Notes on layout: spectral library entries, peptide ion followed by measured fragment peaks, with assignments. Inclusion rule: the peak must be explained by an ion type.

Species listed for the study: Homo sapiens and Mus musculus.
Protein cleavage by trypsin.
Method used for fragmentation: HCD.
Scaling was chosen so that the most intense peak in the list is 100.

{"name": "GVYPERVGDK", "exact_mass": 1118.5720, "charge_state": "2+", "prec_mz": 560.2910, "masses": [112.087, 129.102, 130.086, 136.075, 147.113, 157.097, 262.141, 319.162, 320.161, 383.204, 391.710, 400.716, 418.227, 473.244, 473.734, 482.248, 574.331, 654.319, 702.358, 703.377, 782.420, 800.425, 858.446, 945.478, 946.466, 963.486, 973.474], "heights": [1, 35, 5, 100, 9, 11, 1, 2, 3, 1, 3, 48, 1, 2, 3, 39, 3, 12, 2, 7, 4, 98, 2, 2, 1, 27, 5], "annotation": ["imm(R-NH3)", "a2", "y1-NH3", "imm(Y)", "y1", "b2", "y2", "y3", "b3", "internal PER", "y7-H2O^2", "y7^2", "y4", "y8-H2O^2", "y8-NH3^2", "y8^2", "y5", "internal PERVGD", "b6", "y6", "y7-H2O", "y7", "b8", "y8-H2O", "y8-NH3", "y8", "b9"]}
Assignment confidence: confident, 99%

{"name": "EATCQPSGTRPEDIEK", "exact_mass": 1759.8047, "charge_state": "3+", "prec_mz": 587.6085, "masses": [129.102, 130.086, 147.112, 173.092, 177.068, 183.076, 187.053, 201.087, 205.064, 226.119, 232.075, 242.114, 258.145, 276.154, 284.124, 333.123, 387.131, 389.237, 404.159, 522.773, 557.282, 566.283, 605.805, 614.811, 629.282, 669.837, 670.328, 678.843, 730.340, 743.345, 780.870, 816.383, 987.500, 1044.539, 1131.571, 1210.598, 1228.617], "heights": [8, 6, 15, 24, 5, 8, 5, 7, 5, 1, 6, 2, 6, 4, 11, 3, 5, 6, 3, 3, 2, 7, 6, 100, 9, 11, 23, 5, 26, 2, 16, 2, 1, 2, 4, 2, 14], "annotation": ["y1-H2O", "y1-NH3", "y1", "a2", "internal TC-CO", "b2-H2O", "internal TC-H2O", "b2", "internal TC", "internal QP", "internal CQ", "internal PSG", "y2-H2O", "y2", "b3-H2O", "internal TCQ", "b4-H2O", "y3", "internal ATCQ", "y9^2", "y10-H2O^2", "y10^2", "y11-H2O^2", "y11^2", "b12^2", "y12-H2O^2", "y12-NH3^2", "y12^2", "y13^2", "b14^2", "y14^2", "y15^2", "y8", "y9", "y10", "y11-H2O", "y11"]}
Assignment confidence: confident, 99%

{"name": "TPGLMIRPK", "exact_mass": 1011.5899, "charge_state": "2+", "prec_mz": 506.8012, "masses": [129.102, 130.086, 147.113, 171.113, 181.097, 199.107, 226.155, 238.118, 244.165, 256.129, 268.165, 341.220, 369.214, 399.206, 400.267, 407.751, 456.278, 497.796, 500.254, 513.350, 627.365, 644.391, 668.393, 757.475, 769.438, 797.477, 814.496, 911.549], "heights": [14, 5, 8, 50, 4, 27, 4, 7, 15, 20, 15, 11, 6, 5, 10, 4, 72, 5, 2, 26, 2, 62, 4, 27, 3, 5, 100, 12], "annotation": ["y1-H2O", "y1-NH3", "y1", "a2", "b2-H2O", "b2", "y2-H2O", "b3-H2O", "y2", "b3", "internal PGL", "a4", "b4", "internal PGLM", "y3", "y7^2", "y8^2", "precursor-H2O^2", "b5", "y4", "y5-NH3", "y5", "internal PGLMIR", "y6", "b7", "y7-NH3", "y7", "y8"]}
Assignment confidence: confident, 99%